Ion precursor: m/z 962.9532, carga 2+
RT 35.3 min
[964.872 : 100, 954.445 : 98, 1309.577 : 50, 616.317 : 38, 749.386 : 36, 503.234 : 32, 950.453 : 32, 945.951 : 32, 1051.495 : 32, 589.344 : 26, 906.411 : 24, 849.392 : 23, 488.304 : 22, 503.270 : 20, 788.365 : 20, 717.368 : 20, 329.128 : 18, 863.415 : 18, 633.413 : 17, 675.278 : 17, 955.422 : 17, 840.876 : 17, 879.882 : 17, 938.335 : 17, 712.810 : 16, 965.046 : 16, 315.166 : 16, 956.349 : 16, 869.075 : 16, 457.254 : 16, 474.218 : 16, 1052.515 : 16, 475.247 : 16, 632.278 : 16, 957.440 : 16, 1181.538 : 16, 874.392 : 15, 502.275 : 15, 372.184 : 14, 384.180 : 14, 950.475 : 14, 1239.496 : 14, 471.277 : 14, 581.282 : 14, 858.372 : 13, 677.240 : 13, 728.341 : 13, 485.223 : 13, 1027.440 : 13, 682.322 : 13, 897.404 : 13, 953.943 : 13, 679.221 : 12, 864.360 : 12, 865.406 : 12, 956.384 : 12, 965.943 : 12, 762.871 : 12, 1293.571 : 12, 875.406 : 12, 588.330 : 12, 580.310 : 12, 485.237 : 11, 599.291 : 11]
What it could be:
- INSSTIEETSNC(+57.02)TDLLK (0.99)
Calculated mass: 1923.9095 Da; Intensity explained: 47%; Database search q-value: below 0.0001; Neutral mass: 1923.892 Da
Identified fragments:
[964.872 : 100 ?, 954.445 : 98 precursor-NH3++, 1309.577 : 50 y11+, 616.317 : 38 b6+, 749.386 : 36 y6+, 503.234 : 32 b5+, 950.453 : 32 y8+, 945.951 : 32 ?, 1051.495 : 32 y9+, 589.344 : 26 y5+, 906.411 : 24 y16++, 849.392 : 23 y15++, 488.304 : 22 y4+, 503.270 : 20 ?, 788.365 : 20 ?, 717.368 : 20 ?, 329.128 : 18 ?, 863.415 : 18 y7+, 633.413 : 17 ?, 675.278 : 17 ?, 955.422 : 17 ?, 840.876 : 17 y15-NH3++, 879.882 : 17 ?, 938.335 : 17 ?, 712.810 : 16 ?, 965.046 : 16 ?, 315.166 : 16 b3+, 956.349 : 16 ?, 869.075 : 16 ?, 457.254 : 16 ?, 474.218 : 16 ?, 1052.515 : 16 ?, 475.247 : 16 a5+, 632.278 : 16 ?, 957.440 : 16 b9-H2O+, 1181.538 : 16 ?, 874.392 : 15 b8+, 502.275 : 15 ?, 372.184 : 14 ?, 384.180 : 14 b4-H2O+, 950.475 : 14 ?, 1239.496 : 14 ?, 471.277 : 14 y4-NH3+, 581.282 : 14 ?, 858.372 : 13 ?, 677.240 : 13 ?, 728.341 : 13 b7-NH3+, 485.223 : 13 ?, 1027.440 : 13 ?, 682.322 : 13 ?, 897.404 : 13 y16-H2O++, 953.943 : 13 precursor-H2O++, 679.221 : 12 ?, 864.360 : 12 ?, 865.406 : 12 ?, 956.384 : 12 ?, 965.943 : 12 ?, 762.871 : 12 ?, 1293.571 : 12 ?, 875.406 : 12 ?, 588.330 : 12 a6+, 580.310 : 12 ?, 485.237 : 11 b5-H2O+, 599.291 : 11 b6-NH3+]

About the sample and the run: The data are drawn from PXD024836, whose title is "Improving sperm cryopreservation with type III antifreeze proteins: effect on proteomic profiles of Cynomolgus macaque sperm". The sample: organism: Macaca fascicularis; material: sperm. The digestion used trypsin. Instrument for these spectra: timsTOF Pro.